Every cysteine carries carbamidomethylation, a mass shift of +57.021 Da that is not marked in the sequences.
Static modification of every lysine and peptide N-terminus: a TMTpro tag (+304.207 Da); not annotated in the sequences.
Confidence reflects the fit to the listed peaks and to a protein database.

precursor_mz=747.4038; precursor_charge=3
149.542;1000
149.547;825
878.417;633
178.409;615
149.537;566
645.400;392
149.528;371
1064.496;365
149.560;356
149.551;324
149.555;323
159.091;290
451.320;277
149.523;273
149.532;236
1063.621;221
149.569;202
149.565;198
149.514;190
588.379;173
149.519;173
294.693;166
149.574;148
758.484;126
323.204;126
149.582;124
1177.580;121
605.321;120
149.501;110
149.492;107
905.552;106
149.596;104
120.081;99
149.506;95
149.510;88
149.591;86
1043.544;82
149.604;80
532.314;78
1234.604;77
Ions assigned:
| m/z | ion |
|---|---|
| 120.081 | immonium F |
| 159.091 | immonium W |
| 294.693 | y2++ |
| 323.204 | y3++ |
| 451.320 | y1 |
| 532.314 | y7++ |
| 588.379 | y2 |
| 605.321 | b3 |
| 645.400 | y3 |
| 758.484 | y4 |
| 878.417 | b6 |
| 905.552 | y5 |
| 1063.621 | y7 |
| 1064.496 | b7 |
| 1177.580 | b8 |
| 1234.604 | b9 |
Hits:
  QGDTGDWIGTFLGHK, probability 0.99
Modified residues: only the fixed ones
Precursor error: +0.6 ppm
Bonds covered: 10 of 14
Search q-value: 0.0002
Protein: Serine-threonine kinase receptor-associated protein (STRAP, Q9Y3F4)
Residues: 45-59

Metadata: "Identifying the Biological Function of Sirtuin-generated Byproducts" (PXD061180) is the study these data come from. The sample derives from Homo sapiens. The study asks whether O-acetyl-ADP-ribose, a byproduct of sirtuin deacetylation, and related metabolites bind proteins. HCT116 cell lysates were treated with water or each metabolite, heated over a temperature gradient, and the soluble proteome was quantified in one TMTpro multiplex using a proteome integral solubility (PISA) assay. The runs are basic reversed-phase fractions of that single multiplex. The sample: strain: HCT116; material: cell lysate; extract: soluble fraction after 48-58 °C heat gradient; multiplexed treatments: water control, O-acetyl-ADP-ribose, ADP-ribose, nicotinamide, NAD, AMP (1 mM each). Proteolytic enzyme: trypsin. MS instrument: Orbitrap Fusion Lumos | fragmentation: HCD.